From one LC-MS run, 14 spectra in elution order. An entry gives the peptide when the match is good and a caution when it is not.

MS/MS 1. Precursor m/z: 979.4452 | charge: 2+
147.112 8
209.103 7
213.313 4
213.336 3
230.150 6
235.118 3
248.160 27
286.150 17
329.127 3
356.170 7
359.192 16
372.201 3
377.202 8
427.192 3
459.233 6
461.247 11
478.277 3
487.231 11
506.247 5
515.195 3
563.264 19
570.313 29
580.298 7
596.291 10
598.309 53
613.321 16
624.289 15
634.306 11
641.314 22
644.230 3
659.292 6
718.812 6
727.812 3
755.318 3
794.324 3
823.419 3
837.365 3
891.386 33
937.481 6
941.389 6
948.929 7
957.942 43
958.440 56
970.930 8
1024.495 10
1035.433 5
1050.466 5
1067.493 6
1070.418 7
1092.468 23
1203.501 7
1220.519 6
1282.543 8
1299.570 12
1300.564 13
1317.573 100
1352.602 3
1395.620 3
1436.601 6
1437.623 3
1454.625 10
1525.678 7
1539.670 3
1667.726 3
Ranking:
- GGK(carb)FAHPQGGSPC(cam)AGEETK (confidence 85%)
- anything else (confidence 15%)
Measured neutral mass: 1956.876 Da
Peak assignments: 1317.573 -> y(13), 891.386 -> y(8), 248.160 -> y(2), 1092.468 -> y(11), 641.314 -> b(6), 563.264 -> y(5), 286.150 -> b(3), 613.321 -> a(6), 359.192 -> y(3)-H2O, 624.289 -> b(6)-NH3, 1300.564 -> y(13)-NH3, 1299.570 -> y(13)-H2O, 634.306 -> y(6), 487.231 -> b(5)-NH3, 1454.625 -> y(14), 970.930 -> parent-NH3 2+, 377.202 -> y(3), 147.112 -> y(1), 356.170 -> FAH internal, 1203.501 -> y(12)-NH3, 209.103 -> AH internal, 1525.678 -> y(15), 1220.519 -> y(12), 1067.493 -> b(11), 659.292 -> y(13) 2+, 718.812 -> y(14)-H2O 2+, 230.150 -> y(2)-H2O, 1436.601 -> y(14)-H2O, 1035.433 -> y(10), 1050.466 -> b(11)-NH3, 506.247 -> y(4), 329.127 -> PC(cam)A internal, 235.118 -> HP internal, 644.230 -> PC(cam)AGEE internal, 427.192 -> PQGGS internal, 727.812 -> y(14) 2+, 1437.623 -> y(14)-NH3, 1395.620 -> b(14), 794.324 -> y(7)

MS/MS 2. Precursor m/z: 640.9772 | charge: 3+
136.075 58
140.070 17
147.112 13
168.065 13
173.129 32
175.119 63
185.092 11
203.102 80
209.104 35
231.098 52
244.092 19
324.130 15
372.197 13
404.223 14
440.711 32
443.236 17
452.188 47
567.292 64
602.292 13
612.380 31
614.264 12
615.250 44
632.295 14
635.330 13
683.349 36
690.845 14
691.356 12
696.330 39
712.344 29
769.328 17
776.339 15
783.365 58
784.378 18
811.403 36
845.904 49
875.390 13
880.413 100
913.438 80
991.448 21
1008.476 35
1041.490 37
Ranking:
- TETNRPVDQPSEYSAAR (confidence 75%)
- anything else (confidence 25%)
Measured neutral mass: 1919.910 Da
Peak assignments: 880.413 -> y(8), 203.102 -> a(2), 913.438 -> b(8), 567.292 -> y(5), 175.119 -> y(1), 136.075 -> imm Y, 783.365 -> y(7), 231.098 -> b(2), 845.904 -> y(15) 2+, 696.330 -> y(6), 1041.490 -> b(9), 1008.476 -> y(9), 440.711 -> y(8) 2+, 991.448 -> y(9)-NH3, 244.092 -> DQ internal, 404.223 -> y(4), 602.292 -> b(5), 372.197 -> TNR internal, 185.092 -> PS internal

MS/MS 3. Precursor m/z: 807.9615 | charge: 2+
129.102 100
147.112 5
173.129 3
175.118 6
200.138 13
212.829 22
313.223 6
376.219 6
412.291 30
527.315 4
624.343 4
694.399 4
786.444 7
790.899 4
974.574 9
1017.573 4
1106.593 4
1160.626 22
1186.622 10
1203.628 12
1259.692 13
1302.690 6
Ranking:
- LAKVDATIQQK(carb)SAAK (confidence 35%)
- anything else (confidence 65%)
Measured neutral mass: 1613.908 Da
Peak assignments: 129.102 -> y(1)-H2O, 412.291 -> b(4), 200.138 -> y(2)-H2O, 1203.628 -> y(11), 1186.622 -> y(11)-NH3, 376.219 -> y(4), 313.223 -> b(3), 1302.690 -> y(12), 147.112 -> y(1), 1017.573 -> y(9), 527.315 -> b(5)

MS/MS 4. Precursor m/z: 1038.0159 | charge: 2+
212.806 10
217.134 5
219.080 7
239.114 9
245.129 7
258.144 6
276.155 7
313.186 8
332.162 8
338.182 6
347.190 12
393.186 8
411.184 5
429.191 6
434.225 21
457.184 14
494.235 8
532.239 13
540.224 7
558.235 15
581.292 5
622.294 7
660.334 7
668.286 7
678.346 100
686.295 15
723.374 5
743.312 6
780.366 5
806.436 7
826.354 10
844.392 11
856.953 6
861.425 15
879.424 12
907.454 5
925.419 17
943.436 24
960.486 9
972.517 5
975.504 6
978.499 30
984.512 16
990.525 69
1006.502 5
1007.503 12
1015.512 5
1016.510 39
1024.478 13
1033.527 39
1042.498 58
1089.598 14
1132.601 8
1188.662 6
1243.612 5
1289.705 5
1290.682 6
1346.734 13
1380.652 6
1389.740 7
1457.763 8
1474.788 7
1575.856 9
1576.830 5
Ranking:
- M(ox)ATHTQGTVVPSK(carb)PFSAEK (confidence 85%)
- anything else (confidence 15%)
Measured neutral mass: 2074.017 Da
Peak assignments: 678.346 -> y(6), 1042.498 -> b(10), 1016.510 -> y(9)-NH3, 1033.527 -> y(9), 978.499 -> b(10)-CH4SO, 943.436 -> b(9), 434.225 -> y(4), 925.419 -> b(9)-H2O, 558.235 -> b(5), 686.295 -> b(6), 457.184 -> b(4), 1024.478 -> b(10)-H2O, 532.239 -> PFSAE internal, 347.190 -> y(3), 826.354 -> b(8)-H2O, 239.114 -> TH internal, 1132.601 -> y(10), 332.162 -> PFS internal, 494.235 -> b(5)-CH4SO, 393.186 -> b(4)-CH4SO, 540.224 -> b(5)-H2O, 276.155 -> y(2), 219.080 -> b(2), 660.334 -> y(6)-H2O, 1389.740 -> y(13), 622.294 -> b(6)-CH4SO, 245.129 -> PF internal, 668.286 -> b(6)-H2O, 429.191 -> a(4), 743.312 -> b(7), 1380.652 -> b(13)-NH3, 258.144 -> y(2)-H2O, 217.134 -> PF-CO internal, 780.366 -> b(8)-CH4SO, 581.292 -> y(5), 1015.512 -> y(9)-H2O

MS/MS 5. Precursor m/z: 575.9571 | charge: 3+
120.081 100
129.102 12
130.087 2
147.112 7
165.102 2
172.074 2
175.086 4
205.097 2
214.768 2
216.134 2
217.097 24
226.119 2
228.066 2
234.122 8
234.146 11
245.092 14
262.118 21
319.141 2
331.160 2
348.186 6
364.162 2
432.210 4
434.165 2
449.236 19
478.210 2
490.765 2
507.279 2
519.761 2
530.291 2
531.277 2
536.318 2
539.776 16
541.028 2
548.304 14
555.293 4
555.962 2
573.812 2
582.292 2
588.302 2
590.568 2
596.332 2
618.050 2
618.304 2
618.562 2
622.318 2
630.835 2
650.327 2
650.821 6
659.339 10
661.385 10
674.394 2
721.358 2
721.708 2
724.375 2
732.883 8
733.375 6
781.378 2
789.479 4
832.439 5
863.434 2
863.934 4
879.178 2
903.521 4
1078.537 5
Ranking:
- FNFGNDQNKIVTNSK (confidence 75%)
- anything else (confidence 25%)
Measured neutral mass: 1724.849 Da
Peak assignments: 120.081 -> imm F, 262.118 -> b(2), 449.236 -> y(4), 548.304 -> y(5), 245.092 -> b(2)-NH3, 129.102 -> y(1)-H2O, 234.146 -> y(2), 661.385 -> y(6), 659.339 -> y(12) 2+, 234.122 -> a(2), 732.883 -> y(13) 2+, 147.112 -> y(1), 348.186 -> y(3), 650.821 -> y(12)-NH3 2+, 789.479 -> y(7), 432.210 -> y(4)-NH3, 863.934 -> parent 2+ 13C, 903.521 -> y(8), 434.165 -> FGND internal, 630.835 -> y(11) 2+, 216.134 -> y(2)-H2O, 573.812 -> y(10) 2+, 319.141 -> NFG internal, 724.375 -> y(13)-NH3 2+, 650.327 -> y(12)-H2O 2+, 863.434 -> parent 2+, 781.378 -> b(14)-H2O 2+, 622.318 -> y(11)-NH3 2+, 531.277 -> y(5)-NH3, 205.097 -> FG internal, 530.291 -> y(5)-H2O, 331.160 -> y(3)-NH3, 130.087 -> y(1)-NH3

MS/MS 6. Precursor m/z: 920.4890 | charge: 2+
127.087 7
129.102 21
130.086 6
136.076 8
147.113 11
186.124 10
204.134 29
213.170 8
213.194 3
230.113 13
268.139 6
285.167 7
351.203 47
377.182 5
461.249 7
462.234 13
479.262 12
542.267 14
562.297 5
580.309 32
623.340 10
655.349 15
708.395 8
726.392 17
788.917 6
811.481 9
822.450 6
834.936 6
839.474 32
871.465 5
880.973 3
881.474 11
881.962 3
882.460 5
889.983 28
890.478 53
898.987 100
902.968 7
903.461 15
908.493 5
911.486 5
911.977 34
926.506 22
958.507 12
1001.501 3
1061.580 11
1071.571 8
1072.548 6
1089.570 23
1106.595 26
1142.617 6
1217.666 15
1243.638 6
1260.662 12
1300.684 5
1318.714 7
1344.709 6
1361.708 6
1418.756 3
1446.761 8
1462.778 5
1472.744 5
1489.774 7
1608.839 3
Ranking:
- QRQEIALSYK(carb)TQFGK (confidence 90%)
Measured neutral mass: 1838.963 Da
Peak assignments: 351.203 -> y(3), 911.977 -> parent-NH3 2+, 580.309 -> y(5), 839.474 -> b(7), 204.134 -> y(2), 1089.570 -> b(9), 926.506 -> b(8), 129.102 -> y(1)-H2O, 726.392 -> b(6), 655.349 -> b(5), 542.267 -> b(4), 462.234 -> y(4)-NH3, 230.113 -> TQ internal, 479.262 -> y(4), 1260.662 -> b(10), 1061.580 -> a(9), 147.113 -> y(1), 186.124 -> y(2)-H2O, 811.481 -> a(7), 136.076 -> imm Y, 1489.774 -> b(12), 461.249 -> y(4)-H2O, 285.167 -> b(2), 822.450 -> b(7)-NH3, 130.086 -> y(1)-NH3, 1243.638 -> b(10)-NH3, 1072.548 -> b(9)-NH3, 268.139 -> b(2)-NH3, 1361.708 -> b(11), 911.486 -> parent-H2O 2+, 908.493 -> b(8)-H2O, 562.297 -> y(5)-H2O, 1472.744 -> b(12)-NH3, 377.182 -> TQF internal, 1001.501 -> y(8)

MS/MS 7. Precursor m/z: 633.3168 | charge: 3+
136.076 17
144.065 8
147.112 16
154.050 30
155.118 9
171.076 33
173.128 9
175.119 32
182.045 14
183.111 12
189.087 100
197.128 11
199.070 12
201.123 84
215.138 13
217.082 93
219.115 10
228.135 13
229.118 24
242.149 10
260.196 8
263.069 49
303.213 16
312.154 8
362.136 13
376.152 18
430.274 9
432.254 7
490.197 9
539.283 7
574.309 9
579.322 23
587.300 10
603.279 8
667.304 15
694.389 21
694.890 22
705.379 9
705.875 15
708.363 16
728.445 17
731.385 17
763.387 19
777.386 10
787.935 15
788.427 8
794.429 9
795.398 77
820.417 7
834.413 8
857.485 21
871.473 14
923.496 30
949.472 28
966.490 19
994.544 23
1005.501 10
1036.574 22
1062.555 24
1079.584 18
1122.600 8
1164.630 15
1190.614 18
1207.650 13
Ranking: no confident match
Measured neutral mass: 1896.929 Da

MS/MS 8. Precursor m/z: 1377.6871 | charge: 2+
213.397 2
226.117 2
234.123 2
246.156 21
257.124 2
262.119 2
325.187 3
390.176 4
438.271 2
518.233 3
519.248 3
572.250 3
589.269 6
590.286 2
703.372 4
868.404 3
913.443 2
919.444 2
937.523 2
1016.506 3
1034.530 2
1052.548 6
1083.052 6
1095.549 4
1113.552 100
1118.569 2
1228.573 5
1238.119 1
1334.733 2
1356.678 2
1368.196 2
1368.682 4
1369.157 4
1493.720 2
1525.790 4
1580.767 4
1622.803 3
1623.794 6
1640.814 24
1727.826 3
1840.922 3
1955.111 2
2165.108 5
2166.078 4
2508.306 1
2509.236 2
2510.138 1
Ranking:
- NFQQAPQVLFSHKDPPSELAGTDAR selected as M+1 (confidence 99%)
Measured neutral mass: 2753.360 Da (M+1 peak)
Peak assignments: 1113.552 -> y(11), 1640.814 -> b(14), 246.156 -> y(2), 589.269 -> b(5), 1623.794 -> b(14)-NH3, 1083.052 -> y(20) 2+, 1228.573 -> y(12), 2165.108 -> y(20), 703.372 -> y(7), 1525.790 -> b(13), 1368.682 -> parent-NH3 2+, 390.176 -> b(3), 1580.767 -> y(15), 1095.549 -> y(11)-H2O, 1016.506 -> y(10), 1622.803 -> b(14)-H2O, 519.248 -> y(5), 325.187 -> PQV internal, 1840.922 -> y(17), 1727.826 -> y(16), 572.250 -> b(5)-NH3, 518.233 -> b(4), 1118.569 -> y(21) 2+, 590.286 -> y(6), 1493.720 -> y(14), 1356.678 -> y(13), 234.123 -> a(2), 257.124 -> QQ internal, 913.443 -> b(8), 226.117 -> PQ internal, 1368.196 -> parent-H2O 2+, 438.271 -> PQVL internal, 262.119 -> b(2), 919.444 -> y(9), 1034.530 -> y(19) 2+, 1238.119 -> y(23)-NH3 2+

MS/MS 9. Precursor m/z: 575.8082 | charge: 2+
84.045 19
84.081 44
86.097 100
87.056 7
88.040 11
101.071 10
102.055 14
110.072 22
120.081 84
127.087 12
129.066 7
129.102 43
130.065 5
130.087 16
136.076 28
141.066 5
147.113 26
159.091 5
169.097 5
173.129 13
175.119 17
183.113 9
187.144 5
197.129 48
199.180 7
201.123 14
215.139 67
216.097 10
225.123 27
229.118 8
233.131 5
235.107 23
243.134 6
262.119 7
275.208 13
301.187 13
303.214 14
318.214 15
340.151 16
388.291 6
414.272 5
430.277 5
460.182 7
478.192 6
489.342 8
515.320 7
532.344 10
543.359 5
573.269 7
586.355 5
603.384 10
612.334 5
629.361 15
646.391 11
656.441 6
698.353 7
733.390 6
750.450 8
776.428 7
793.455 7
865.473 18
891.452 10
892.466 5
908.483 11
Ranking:
- ELDFNTLK(carb)K (confidence 85%)
- anything else (confidence 15%)
Measured neutral mass: 1149.602 Da
Peak assignments: 86.097 -> imm L/I, 120.081 -> imm F, 215.139 -> a(2), 84.081 -> imm K-NH3, 129.102 -> y(1)-H2O, 225.123 -> b(2)-H2O, 147.113 -> y(1), 84.045 -> imm E-H2O, 130.087 -> y(1)-NH3, 340.151 -> b(3)-H2O, 629.361 -> y(5)-NH3, 318.214 -> y(2), 102.055 -> a(1), 201.123 -> LD-CO internal, 301.187 -> y(2)-NH3, 88.040 -> imm D, 646.391 -> y(5), 908.483 -> y(7), 891.452 -> y(7)-NH3, 216.097 -> NT internal, 532.344 -> y(4), 229.118 -> LD internal, 515.320 -> y(4)-NH3, 87.056 -> imm N, 262.119 -> FN internal, 793.455 -> y(6), 776.428 -> y(6)-NH3, 478.192 -> DFNT internal, 243.134 -> b(2), 414.272 -> y(3)-NH3

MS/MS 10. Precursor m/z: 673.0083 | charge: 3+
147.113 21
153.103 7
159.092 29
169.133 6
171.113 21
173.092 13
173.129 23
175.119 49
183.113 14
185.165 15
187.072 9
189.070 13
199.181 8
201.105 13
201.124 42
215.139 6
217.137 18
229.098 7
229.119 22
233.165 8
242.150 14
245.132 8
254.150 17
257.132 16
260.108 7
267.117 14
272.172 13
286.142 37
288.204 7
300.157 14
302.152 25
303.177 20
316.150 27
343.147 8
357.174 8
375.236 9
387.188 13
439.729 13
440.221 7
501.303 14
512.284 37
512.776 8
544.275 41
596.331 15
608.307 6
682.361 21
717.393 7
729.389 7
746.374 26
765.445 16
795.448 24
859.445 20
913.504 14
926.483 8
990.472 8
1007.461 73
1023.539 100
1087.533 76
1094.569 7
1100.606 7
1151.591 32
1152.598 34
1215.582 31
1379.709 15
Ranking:
- LGMATVDIGAPMLSM(ox)HSIR selected as M+1 (confidence 99%)
Measured neutral mass: 2016.003 Da (M+1 peak)
Peak assignments: 1023.539 -> y(9)-CH4SO, 1087.533 -> y(9), 175.119 -> y(1), 544.275 -> y(9) 2+, 512.284 -> y(4), 286.142 -> DIG internal, 1152.598 -> y(11)-CH4SO 13C, 1151.591 -> y(11)-CH4SO, 1215.582 -> y(11), 316.150 -> TVD internal, 746.374 -> y(6), 302.152 -> b(3), 795.448 -> y(7)-CH4SO, 682.361 -> y(6)-CH4SO, 171.113 -> b(2), 859.445 -> y(7), 1379.709 -> y(13)-CH4SO, 242.150 -> IGA internal, 387.188 -> ATVD internal, 375.236 -> y(3), 357.174 -> DIGA internal, 926.483 -> y(8)-CH4SO, 990.472 -> y(8), 288.204 -> y(2), 153.103 -> b(2)-H2O, 260.108 -> GMA internal, 608.307 -> y(11) 2+

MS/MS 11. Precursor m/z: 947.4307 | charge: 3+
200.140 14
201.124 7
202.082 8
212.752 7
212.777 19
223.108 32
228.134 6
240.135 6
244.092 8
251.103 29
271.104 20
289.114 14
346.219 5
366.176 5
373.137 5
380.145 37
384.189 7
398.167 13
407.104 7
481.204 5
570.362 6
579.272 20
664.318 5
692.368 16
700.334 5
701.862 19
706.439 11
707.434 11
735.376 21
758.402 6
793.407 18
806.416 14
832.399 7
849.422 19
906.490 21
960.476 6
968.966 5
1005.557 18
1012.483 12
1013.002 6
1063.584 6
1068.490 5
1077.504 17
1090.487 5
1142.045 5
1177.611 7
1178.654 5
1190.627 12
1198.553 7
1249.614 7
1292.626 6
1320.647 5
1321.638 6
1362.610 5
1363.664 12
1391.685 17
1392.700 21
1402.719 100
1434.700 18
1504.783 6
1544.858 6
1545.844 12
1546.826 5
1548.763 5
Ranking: unknown
Measured neutral mass: 2839.270 Da

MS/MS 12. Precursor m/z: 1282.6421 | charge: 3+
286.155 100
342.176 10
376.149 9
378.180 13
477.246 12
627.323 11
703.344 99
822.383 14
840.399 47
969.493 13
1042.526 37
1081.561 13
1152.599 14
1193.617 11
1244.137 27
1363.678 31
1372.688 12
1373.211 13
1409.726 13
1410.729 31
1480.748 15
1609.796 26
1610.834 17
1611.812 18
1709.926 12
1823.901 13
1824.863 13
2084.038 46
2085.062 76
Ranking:
- VWVNQQESETGVTSTLPYDVSIEQALKHPEVC(cam)AK selected as M+3 (confidence 90%)
Measured neutral mass: 3844.904 Da (M+3 peak)
Peak assignments: 286.155 -> b(2), 703.344 -> y(6), 840.399 -> y(7), 2084.038 -> y(18), 1042.526 -> y(18) 2+, 1363.678 -> y(25)-NH3 2+, 1410.729 -> y(12) 13C, 822.383 -> y(7)-H2O, 1152.599 -> y(10), 1409.726 -> y(12), 378.180 -> y(3), 1081.561 -> y(9), 1823.901 -> y(16), 477.246 -> y(4), 627.323 -> b(5), 342.176 -> VNQ internal, 376.149 -> PYD internal

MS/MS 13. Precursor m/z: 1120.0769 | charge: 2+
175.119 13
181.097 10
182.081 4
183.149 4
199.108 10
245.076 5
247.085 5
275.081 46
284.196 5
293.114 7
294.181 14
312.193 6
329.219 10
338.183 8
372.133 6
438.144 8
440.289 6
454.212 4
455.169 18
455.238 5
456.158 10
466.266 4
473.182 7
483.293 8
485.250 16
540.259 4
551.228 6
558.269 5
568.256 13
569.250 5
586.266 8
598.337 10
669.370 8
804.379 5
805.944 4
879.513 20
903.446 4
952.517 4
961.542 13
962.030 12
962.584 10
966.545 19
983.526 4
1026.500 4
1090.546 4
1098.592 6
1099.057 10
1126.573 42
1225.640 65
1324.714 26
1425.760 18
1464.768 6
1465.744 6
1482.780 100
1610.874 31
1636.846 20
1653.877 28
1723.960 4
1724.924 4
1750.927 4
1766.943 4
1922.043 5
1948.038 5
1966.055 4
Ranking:
- NC(cam)PTIK(carb)GTVVC(cam)SPIALFYR (confidence 90%)
Measured neutral mass: 2238.139 Da
Peak assignments: 1482.780 -> y(13), 1225.640 -> y(10), 275.081 -> b(2), 1126.573 -> y(9), 1653.877 -> y(14), 1324.714 -> y(11), 1636.846 -> y(14)-NH3, 879.513 -> y(7), 966.545 -> y(8), 1425.760 -> y(12), 455.169 -> b(4)-H2O, 485.250 -> y(3), 294.181 -> PTI-H2O internal, 568.256 -> b(5)-H2O, 175.119 -> y(1), 199.108 -> PT internal, 598.337 -> y(4), 181.097 -> PT-H2O internal, 456.158 -> b(4)-NH3, 338.183 -> y(2), 483.293 -> PTIK(carb) internal, 669.370 -> y(5), 586.266 -> b(5), 473.182 -> b(4), 312.193 -> PTI internal, 1465.744 -> y(13)-NH3, 372.133 -> b(3), 1464.768 -> y(13)-H2O, 247.085 -> a(2), 558.269 -> a(5), 1948.038 -> y(17)-NH3, 1766.943 -> y(15)

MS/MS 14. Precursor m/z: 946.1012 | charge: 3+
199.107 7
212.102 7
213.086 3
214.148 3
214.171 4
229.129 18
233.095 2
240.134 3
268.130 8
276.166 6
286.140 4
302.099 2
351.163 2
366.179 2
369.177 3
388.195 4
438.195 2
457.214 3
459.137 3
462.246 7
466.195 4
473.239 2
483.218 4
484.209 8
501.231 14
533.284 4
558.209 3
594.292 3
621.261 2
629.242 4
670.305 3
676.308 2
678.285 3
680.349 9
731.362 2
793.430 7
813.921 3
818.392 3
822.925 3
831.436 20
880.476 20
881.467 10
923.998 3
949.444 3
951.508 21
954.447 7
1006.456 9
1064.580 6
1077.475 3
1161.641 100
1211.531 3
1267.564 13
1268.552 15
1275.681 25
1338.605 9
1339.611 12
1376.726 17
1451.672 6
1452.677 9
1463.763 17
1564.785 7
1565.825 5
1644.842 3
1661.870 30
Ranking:
- FTGPGGFFDPDMILAGGFGMSHYQQR selected as M+3 (confidence 90%)
Measured neutral mass: 2835.282 Da (M+3 peak)
Peak assignments: 1267.564 -> y(11), 1339.611 -> y(12) 13C, 1452.677 -> y(13) 13C, 1006.456 -> y(8), 1338.605 -> y(12), 1564.785 -> y(14), 954.447 -> y(17) 2+, 1451.672 -> y(13), 818.392 -> y(6), 594.292 -> y(4), 949.444 -> y(7), 731.362 -> y(5), 366.179 -> y(5) 2+

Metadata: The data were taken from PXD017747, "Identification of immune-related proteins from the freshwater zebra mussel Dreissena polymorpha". Species sampled: Dreissena polymorpha. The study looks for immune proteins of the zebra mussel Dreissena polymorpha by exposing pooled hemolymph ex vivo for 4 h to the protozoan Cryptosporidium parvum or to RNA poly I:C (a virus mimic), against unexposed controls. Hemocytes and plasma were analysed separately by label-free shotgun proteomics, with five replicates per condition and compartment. Protein digestion was performed with trypsin. Instrument for these spectra: Q Exactive HF.